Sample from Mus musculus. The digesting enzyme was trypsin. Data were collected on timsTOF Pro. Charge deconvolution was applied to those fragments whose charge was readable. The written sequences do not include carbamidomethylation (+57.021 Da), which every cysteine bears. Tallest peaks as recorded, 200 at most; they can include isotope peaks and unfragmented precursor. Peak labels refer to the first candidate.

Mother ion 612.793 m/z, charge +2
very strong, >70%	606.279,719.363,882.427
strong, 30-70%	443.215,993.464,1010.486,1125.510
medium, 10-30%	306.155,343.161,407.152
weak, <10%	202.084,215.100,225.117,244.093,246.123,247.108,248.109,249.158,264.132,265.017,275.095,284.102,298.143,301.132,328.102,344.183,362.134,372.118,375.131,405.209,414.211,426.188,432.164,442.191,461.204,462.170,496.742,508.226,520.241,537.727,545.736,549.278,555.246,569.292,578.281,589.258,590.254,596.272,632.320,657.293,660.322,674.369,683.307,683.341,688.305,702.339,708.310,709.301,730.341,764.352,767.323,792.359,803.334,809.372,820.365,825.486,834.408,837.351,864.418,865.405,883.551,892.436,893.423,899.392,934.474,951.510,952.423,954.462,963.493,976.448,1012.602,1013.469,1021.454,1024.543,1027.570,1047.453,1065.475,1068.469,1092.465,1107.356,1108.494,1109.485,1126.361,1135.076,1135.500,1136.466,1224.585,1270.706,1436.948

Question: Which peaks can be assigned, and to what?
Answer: 306.155 [y2] | 443.215 [y3] | 606.279 [y4] | 719.363 [y5] | 882.427 [y6] | 1010.486 [y7] | 1125.510 [y8] | 215.100 [b2] | 343.161 [b3] | 426.188 [y3-NH3] | 589.258 [y4-NH3] | 702.339 [y5-NH3] | 865.405 [y6-NH3] | 993.464 [y7-NH3] | 1108.494 [y8-NH3] | 764.352 [b6-H2O] | 1224.585 [p] | 244.093 [int DQ] | 405.209 [int QYL] | 407.152 [int DQY] | 414.211 [int LYH] | 520.241 [int DQYL]

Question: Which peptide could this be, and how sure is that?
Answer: VDQYLYHMR (0.99)